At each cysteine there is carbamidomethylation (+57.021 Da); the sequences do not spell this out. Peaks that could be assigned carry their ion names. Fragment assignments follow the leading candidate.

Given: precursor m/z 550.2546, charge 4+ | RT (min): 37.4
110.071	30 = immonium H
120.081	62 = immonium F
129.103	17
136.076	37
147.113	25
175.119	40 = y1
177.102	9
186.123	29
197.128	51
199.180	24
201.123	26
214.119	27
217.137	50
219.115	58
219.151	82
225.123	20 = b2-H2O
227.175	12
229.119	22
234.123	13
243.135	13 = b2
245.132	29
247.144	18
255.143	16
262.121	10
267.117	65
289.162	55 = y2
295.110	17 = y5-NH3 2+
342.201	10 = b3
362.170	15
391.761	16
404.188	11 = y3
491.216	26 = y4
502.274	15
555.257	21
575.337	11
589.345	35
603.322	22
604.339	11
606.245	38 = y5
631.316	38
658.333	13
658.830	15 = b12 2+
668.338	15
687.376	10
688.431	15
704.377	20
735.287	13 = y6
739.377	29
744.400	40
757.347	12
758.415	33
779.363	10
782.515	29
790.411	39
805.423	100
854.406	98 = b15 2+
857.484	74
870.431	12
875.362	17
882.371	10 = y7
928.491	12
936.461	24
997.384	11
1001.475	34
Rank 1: EIVN[-17.0265]VGHSFHVNFEDSDNR [35%] / EIVNVGHSFHVN[-17.0265]FEDSDNR [30%]
The peaks do not settle the modification site.
Measured neutral mass: 2196.989 Da

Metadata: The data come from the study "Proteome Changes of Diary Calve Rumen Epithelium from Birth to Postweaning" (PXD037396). The sample was sourced from Bos taurus. Proteins were digested with trypsin. The spectra come from Q Exactive HF, and fragmentation was by HCD.